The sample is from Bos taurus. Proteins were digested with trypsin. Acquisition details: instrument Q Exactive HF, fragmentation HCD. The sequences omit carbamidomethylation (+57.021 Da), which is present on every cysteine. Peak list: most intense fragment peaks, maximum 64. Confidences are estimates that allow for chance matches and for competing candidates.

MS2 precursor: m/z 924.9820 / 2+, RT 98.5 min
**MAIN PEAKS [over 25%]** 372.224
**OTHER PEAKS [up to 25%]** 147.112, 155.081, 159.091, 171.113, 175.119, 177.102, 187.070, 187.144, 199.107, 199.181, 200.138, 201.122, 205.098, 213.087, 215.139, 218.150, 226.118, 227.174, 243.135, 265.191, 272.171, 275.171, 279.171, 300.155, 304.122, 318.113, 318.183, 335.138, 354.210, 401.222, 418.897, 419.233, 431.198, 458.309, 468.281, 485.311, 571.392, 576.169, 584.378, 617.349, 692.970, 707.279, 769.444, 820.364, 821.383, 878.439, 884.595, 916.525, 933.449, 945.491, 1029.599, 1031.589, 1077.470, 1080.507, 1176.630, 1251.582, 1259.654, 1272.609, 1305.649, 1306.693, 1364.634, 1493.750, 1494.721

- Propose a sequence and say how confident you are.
  LLEGMEM[Oxidation]IFGQVIPGAK
Conf.: 0.90
Lower-ranked matches: LLEGM[Oxidation]EMIFGQVIPGAK, probability 0.05

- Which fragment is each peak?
  y1+ at 147.11; internal PG at 155.08; internal FG-CO at 177.10; internal EG at 187.07; a2+ at 199.18; y2-H2O+ at 200.14; y2-NH3+ at 201.12; internal FG at 205.10; internal LE-CO at 215.14; y2+ at 218.15; internal PGA at 226.12; b2+ at 227.17; internal LE at 243.14; y3+ at 275.17; internal LEG at 300.16; internal EGM at 318.11; internal IFG at 318.18; y4-H2O+ at 354.21; y4+ at 372.22; internal LEGM at 431.20; y5-NH3+ at 468.28; y5+ at 485.31; y6+ at 584.38; y8+ at 769.44; b7+ at 820.36; y9+ at 916.53; b8+ at 933.45; y10+ at 1029.60; b9+ at 1080.51; y11+ at 1176.63; b12+ at 1364.63; y14+ at 1493.75